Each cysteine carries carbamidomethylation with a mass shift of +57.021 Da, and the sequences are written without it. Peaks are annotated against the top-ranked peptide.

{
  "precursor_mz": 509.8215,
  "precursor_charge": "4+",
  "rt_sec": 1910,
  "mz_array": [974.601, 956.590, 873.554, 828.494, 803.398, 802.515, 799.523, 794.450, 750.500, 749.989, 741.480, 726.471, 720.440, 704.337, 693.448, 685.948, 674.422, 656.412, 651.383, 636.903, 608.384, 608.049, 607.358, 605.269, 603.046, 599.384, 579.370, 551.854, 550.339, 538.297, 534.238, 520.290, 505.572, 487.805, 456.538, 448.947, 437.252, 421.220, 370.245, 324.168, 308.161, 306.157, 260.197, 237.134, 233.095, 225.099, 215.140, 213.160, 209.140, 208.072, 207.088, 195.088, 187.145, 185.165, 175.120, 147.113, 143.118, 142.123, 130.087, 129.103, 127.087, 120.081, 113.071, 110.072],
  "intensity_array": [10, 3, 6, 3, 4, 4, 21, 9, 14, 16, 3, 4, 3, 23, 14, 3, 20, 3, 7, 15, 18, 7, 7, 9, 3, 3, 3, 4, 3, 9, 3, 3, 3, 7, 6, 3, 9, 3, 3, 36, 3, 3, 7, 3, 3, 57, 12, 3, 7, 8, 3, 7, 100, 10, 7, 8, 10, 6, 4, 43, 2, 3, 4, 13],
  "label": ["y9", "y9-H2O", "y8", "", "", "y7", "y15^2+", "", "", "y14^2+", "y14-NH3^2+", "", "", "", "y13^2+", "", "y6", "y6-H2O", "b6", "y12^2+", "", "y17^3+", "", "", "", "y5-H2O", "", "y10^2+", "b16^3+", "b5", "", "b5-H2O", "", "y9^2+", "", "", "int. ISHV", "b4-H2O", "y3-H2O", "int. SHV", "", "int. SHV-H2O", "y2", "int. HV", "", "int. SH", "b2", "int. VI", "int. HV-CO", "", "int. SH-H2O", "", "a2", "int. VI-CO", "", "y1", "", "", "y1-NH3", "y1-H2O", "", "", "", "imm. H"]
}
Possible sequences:
#1 TISHVIIGLKTAKGTKQLK (99%)
Formula: C92H166N26O25
Calculated monoisotopic mass: 2035.2517 Da
Precursor error: +2.5 ppm
Intensity explained: 74%
Bonds covered: 13 of 18
Source protein: RuvB-like 1 (RUVBL1, Q9Y265)
Location: 153-171
Species: Homo sapiens
Observed mass: 2035.257 Da

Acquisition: Sample origin: Homo sapiens. The peptides result from digestion with trypsin. Fragmentation was carried out by HCD.